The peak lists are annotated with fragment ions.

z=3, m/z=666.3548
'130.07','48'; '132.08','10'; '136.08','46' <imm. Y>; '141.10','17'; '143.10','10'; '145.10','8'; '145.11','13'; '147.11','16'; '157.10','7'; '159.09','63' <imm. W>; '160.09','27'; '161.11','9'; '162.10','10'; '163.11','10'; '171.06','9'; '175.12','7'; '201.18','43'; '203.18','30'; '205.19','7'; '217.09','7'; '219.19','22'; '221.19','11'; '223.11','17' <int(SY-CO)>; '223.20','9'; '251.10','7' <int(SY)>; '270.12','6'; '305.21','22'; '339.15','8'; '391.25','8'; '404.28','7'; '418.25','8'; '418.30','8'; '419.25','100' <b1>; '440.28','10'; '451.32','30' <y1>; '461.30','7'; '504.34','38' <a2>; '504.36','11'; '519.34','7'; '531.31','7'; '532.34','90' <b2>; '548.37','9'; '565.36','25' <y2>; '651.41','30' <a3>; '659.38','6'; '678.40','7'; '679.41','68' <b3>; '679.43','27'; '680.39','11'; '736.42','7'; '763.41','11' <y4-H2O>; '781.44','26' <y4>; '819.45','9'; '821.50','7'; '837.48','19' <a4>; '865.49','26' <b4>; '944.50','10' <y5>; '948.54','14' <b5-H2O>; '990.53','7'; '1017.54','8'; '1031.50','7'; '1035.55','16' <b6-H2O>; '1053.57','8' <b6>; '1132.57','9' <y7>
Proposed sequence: (itraq8)-NLFWTSYDTNK(itraq8)
Chance of being right: 99%
Modifications: an iTRAQ 8-plex tag on the N-terminus and an iTRAQ 8-plex tag on K11
Chemical formula: C78[13C]14H137N21[15N]2O26
Calculated monoisotopic mass: 1996.0516 Da
Bonds covered: 8 of 10
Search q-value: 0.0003

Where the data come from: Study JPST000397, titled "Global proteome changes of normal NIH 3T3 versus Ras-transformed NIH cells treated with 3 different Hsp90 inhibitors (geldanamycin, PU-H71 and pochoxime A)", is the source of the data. The biological material was derived from Mus musculus. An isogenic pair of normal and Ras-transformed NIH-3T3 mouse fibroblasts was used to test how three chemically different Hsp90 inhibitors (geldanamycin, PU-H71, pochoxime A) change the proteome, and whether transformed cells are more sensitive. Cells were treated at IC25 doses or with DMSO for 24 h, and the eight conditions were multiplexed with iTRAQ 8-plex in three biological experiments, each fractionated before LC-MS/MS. Cell pellets after 24 h inhibitor or DMSO treatment; tryptic digestion, iTRAQ 8-plex labelling, peptide fractionation, LC-MS/MS on TripleTOF 5600, quantification with ProteinPilot. Conditions of this sample: material: cultured fibroblast cells; time: 24 h treatment; medium: DMEM with 10% fetal bovine serum; mixed in run: normal NIH-3T3 and Ras-transformed NIH-3T3 cells treated with vehicle (DMSO), geldanamycin, PU-H71 or pochoxime A. Proteolytic enzyme: trypsin. Tandem mass spectra were obtained on TripleTOF 5600.